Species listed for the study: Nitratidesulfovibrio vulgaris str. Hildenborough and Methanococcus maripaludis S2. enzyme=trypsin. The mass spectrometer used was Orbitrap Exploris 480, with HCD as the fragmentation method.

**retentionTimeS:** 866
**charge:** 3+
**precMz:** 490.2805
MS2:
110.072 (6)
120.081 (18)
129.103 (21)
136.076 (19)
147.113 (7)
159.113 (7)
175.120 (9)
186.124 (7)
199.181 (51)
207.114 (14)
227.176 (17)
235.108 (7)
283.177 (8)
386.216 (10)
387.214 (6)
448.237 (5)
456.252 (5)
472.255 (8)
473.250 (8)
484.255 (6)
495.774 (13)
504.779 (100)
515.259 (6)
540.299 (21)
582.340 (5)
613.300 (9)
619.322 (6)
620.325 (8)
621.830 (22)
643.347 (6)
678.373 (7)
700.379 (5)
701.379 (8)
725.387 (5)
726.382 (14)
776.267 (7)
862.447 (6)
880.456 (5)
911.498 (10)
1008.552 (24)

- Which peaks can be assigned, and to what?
  147.113 y1; 484.255 y4; 613.300 y5; 726.382 y6; 911.498 y8; 456.252 y8++; 1008.552 y9; 504.779 y9++; 540.299 y10++; 621.830 y11++; 678.373 y12++; 227.176 b2; 129.103 y1-H2O; 495.774 y9-H2O++; 199.181 a2; 186.124 internal GK; 207.114 internal YA-CO; 235.108 internal YA; 283.177 internal PGK; 110.072 Imm-H; 136.076 Imm-Y

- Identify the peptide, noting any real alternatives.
  IIYAPGKIEEAHK, 99%
Looks chimeric with: RVSEFFGKEPNR (3+), giving 175.120 y1; 386.216 y3; 472.255 b4; 515.259 y4; 619.322 b5; 700.379 y6